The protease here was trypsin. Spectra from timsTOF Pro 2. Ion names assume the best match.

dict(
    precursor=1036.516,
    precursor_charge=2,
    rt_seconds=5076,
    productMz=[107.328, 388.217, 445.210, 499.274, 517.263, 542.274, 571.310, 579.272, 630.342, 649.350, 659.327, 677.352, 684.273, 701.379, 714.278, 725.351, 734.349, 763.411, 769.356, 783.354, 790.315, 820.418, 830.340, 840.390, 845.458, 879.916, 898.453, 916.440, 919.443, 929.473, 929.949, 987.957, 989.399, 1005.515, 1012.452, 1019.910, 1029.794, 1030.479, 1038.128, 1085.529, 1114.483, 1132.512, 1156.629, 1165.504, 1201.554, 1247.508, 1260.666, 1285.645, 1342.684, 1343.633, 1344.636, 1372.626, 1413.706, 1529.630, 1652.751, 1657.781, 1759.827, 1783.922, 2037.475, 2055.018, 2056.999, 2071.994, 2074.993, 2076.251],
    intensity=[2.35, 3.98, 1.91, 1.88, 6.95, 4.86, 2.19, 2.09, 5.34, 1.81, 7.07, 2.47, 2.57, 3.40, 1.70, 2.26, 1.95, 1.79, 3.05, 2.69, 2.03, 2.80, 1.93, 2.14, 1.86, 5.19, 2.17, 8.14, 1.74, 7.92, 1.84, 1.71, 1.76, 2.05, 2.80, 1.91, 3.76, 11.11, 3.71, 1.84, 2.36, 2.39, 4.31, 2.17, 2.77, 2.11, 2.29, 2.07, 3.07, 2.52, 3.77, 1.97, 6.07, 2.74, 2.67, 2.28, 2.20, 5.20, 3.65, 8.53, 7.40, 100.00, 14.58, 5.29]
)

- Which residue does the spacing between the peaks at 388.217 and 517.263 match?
  Peak-to-peak difference 129.046; matches glutamate (E), residue mass 129.043.

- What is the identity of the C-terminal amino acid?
  K, that is, lysine.

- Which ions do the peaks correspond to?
  y4 388.22 | y5 517.26 | y6 630.34 | y7 701.38 | y12 1156.63 | y13 1285.65 | y14 1342.68 | y15 1413.71 | y17 1657.78 | y18++ 879.92 | y19++ 929.47 | b6 659.33 | b9 916.44 | b11 1030.48 | b11-H2O 1012.45

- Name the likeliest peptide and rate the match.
  - TIVTEDAGEGGLDLAIEGPSK - 99%

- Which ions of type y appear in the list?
  y4, y5, y6, y7, y12, y13, y14, y15, y17, y18 and y19.